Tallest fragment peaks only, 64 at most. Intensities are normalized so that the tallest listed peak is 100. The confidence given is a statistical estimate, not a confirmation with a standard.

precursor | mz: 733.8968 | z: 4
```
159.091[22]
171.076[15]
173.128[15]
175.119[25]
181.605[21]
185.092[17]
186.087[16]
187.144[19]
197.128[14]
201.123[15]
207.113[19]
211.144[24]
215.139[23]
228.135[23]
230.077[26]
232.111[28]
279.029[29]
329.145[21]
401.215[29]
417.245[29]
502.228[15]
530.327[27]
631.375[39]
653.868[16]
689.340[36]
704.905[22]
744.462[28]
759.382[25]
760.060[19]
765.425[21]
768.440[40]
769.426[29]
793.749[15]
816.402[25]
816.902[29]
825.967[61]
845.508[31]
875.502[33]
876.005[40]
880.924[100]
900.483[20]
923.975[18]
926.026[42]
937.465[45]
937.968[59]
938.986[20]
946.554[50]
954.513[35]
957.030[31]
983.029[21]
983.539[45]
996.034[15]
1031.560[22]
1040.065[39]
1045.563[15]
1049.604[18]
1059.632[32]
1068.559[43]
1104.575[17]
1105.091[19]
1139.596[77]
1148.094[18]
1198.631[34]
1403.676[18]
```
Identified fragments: [(417.245, "y_4+"), (530.327, "y_5+ +I"), (631.375, "y_6+ +T"), (744.462, "y_7+ +L"), (845.508, "y_8+ +T"), (946.554, "y_9+ +T"), (1059.632, "y_10+ +I"), (230.077, "b_2+ +(+57.02)-GD"), (759.382, "b_13++"), (816.402, "b_14++ +N"), (880.924, "b_15++ +E"), (937.465, "b_16++ +L"), (171.076, "b_3-NH3++"), (816.902, "b_14++ isotope"), (937.968, "b_16++ isotope")]
Top candidate: (+57.02)-GDKPTTIVREFTDNELITTLTIGNVK
Probability correct: 20%
Runners-up: GD(+57.02)KPTTIVREFTDNELITTLTIGNVK (confidence 5%); something unlisted (confidence 75%)
The peaks do not settle the modification site.
Neutral mass: 2931.558 Da

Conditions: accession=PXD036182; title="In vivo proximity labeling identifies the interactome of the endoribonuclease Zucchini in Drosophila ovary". Source organism: Drosophila melanogaster. Sample conditions: material: ovary; extract: streptavidin-enriched biotinylated peptides. The enzyme used for digestion was trypsin. Measured on Orbitrap Eclipse (HCD).